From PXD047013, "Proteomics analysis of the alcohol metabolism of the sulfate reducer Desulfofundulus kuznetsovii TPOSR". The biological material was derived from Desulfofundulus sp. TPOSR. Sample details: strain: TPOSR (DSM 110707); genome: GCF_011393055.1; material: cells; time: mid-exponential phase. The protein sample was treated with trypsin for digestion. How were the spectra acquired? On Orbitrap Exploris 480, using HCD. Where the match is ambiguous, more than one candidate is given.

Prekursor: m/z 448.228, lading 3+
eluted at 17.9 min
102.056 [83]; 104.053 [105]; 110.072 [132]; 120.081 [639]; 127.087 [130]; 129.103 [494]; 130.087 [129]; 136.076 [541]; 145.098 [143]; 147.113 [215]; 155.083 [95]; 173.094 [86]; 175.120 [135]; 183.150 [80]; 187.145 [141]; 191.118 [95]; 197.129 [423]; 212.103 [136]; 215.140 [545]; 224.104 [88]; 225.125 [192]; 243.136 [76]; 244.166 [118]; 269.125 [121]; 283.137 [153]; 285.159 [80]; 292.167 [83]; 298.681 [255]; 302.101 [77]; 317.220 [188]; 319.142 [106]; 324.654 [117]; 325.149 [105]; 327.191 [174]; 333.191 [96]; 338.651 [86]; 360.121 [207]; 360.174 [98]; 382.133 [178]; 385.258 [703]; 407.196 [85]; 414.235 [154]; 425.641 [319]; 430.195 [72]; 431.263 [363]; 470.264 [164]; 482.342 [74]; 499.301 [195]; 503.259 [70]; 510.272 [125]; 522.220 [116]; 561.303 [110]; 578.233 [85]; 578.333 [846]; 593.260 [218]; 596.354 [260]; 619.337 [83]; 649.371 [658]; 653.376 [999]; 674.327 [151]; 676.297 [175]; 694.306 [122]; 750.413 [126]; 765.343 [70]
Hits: {"YKDDATAFNGLK": "99%"}
Molecular formula: C60H91N15O20; Theoretical neutral mass: 1341.6565 Da; Share of listed intensity explained: 43%; Bonds covered: 9 of 11; Precursor neutral mass: 1341.662 Da
Peak labels: {"imm F": 120.081, "y1-18": 129.103, "y1-17": 130.087, "imm Y": 136.076, "y1": 147.113, "internal NGL": 285.159, "b2": 292.167, "internal DDA": 302.101, "y3": 317.220, "internal FNG": 319.142, "b6-18^2+": 338.651, "b3": 407.196, "y4-17": 414.235, "internal KDDA": 430.195, "y4": 431.263, "b4": 522.220, "y5-17": 561.303, "y5": 578.333, "b5": 593.260, "y6": 649.371, "b6-18": 676.297, "b6": 694.306, "y7": 750.413, "b7": 765.343}